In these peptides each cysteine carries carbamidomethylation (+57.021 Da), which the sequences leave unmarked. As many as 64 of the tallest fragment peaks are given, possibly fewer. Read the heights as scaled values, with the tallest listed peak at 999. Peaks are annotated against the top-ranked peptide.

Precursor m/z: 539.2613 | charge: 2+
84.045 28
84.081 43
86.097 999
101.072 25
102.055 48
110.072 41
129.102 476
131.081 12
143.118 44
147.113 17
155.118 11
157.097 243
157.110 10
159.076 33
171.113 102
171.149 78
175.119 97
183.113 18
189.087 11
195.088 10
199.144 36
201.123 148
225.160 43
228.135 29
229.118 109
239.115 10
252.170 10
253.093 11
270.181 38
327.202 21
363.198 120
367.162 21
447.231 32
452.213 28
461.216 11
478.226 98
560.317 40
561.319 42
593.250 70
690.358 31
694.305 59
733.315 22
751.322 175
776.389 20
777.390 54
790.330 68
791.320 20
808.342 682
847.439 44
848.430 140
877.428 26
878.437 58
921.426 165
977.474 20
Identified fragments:
175.119  y1
363.198  y3
478.226  y4
593.250  y5
694.305  y6
751.322  y7
808.342  y8
921.426  y9
461.216  y9^2
157.097  b2
270.181  b3
327.202  b4
157.110  y1-H2O
733.315  y7-H2O
367.162  y7-H2O^2
790.330  y8-H2O
791.320  y8-NH3
452.213  y9-H2O^2
252.170  b3-H2O
129.102  a2
131.081  int GT-CO
143.118  int LG-CO
159.076  int GT
171.113  int LG
189.087  int ST
228.135  int LGG
86.097  Imm-L/I
Proposed sequence: GVLGGTDDSTR, firm, 99%
Elemental formula: C42H72N14O19
Share of listed intensity explained: 76%
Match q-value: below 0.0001
Protein match: Uncharacterized protein (MXAN_3025, Q1D7Y9)
Location: 437-447
Organism: Myxococcus xanthus
Precursor neutral mass: 1076.508 Da
Order not fixed by the main ion series: G1-V2, S9-T10

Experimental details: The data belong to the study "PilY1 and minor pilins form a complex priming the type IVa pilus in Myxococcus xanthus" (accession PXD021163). Material from Myxococcus xanthus DK 1622 was analysed. Sample conditions: strain: DK1622 derivative. The proteins underwent trypsin digestion. Tandem mass spectra were obtained on Q Exactive.